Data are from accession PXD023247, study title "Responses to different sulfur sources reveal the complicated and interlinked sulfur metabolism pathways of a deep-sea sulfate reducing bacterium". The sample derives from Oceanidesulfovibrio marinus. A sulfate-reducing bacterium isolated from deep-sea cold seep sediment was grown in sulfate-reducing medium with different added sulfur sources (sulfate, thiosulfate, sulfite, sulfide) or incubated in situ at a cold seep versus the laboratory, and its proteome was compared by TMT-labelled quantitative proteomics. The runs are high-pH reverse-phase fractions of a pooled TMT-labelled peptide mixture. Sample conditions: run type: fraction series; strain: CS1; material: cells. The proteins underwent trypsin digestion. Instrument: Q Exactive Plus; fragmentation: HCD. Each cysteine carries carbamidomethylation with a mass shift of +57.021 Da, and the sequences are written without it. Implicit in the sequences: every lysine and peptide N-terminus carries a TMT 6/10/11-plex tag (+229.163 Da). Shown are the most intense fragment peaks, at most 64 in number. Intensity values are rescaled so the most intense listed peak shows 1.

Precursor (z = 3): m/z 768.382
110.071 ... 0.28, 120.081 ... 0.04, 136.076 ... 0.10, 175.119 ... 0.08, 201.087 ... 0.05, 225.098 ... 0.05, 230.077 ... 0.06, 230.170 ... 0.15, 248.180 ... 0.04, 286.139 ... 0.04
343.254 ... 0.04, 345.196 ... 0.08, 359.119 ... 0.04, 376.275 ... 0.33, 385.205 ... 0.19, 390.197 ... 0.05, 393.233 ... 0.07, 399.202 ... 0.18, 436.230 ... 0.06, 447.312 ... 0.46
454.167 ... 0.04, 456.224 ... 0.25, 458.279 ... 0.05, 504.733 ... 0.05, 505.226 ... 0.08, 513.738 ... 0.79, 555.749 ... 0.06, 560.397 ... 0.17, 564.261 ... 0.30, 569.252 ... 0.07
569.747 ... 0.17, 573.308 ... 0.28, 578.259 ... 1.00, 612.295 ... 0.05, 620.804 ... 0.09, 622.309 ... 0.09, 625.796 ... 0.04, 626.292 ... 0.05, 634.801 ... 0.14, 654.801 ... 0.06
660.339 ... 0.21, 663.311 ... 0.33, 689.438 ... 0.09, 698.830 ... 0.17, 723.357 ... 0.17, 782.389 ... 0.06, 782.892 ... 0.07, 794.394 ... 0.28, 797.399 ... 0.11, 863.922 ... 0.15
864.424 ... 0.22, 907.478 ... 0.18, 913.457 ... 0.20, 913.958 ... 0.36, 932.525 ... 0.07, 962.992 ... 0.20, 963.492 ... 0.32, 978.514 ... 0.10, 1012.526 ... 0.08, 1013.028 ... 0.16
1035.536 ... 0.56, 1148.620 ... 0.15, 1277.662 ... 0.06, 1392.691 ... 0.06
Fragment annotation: y1+ +R at 175.119; y3+ +FN at 436.230; y4+ +W at 622.309; y5+ +T at 723.357; y6+ +A at 794.394; y7+ +L at 907.478; y8+ +A at 978.514; y9+ +G at 1035.536; y10+ +I at 1148.620; y11+ +E at 1277.662; y12+ +D at 1392.691; b1+ +L at 343.254; b2+ +D at 458.279; b3+ +D at 573.308; b4+ +S at 660.339; b5+ +H at 797.399; b5++ at 399.202; b6++ +N at 456.224; b7++ +D at 513.738; b8++ +E at 578.259; b9++ +I at 634.801; b10++ +G at 663.311; b11++ +A at 698.830; b5-H2O++ at 390.197; b7-H2O++ at 504.733; b7-NH3++ at 505.226; b8-H2O++ at 569.252; b8-NH3++ at 569.747; b9-H2O++ at 625.796; b9-NH3++ at 626.292; b10-NH3++ at 654.801; SH internal at 225.098; ND internal at 230.077; NDE internal at 359.119; DSHN internal at 454.167; imm. H at 110.071; imm. F at 120.081; intact tag at 230.170
Match: LDDSHNDEIGALATWFNR
Probability correct: 0.99
Mods: only the fixed ones | Formula: C98[13C]4H152N27[15N]O33 | Share of listed intensity explained: 62% | Bond coverage: 16 of 17 | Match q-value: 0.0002 | Precursor neutral mass: 2302.124 Da | Order not shown by the fragments: F16-N17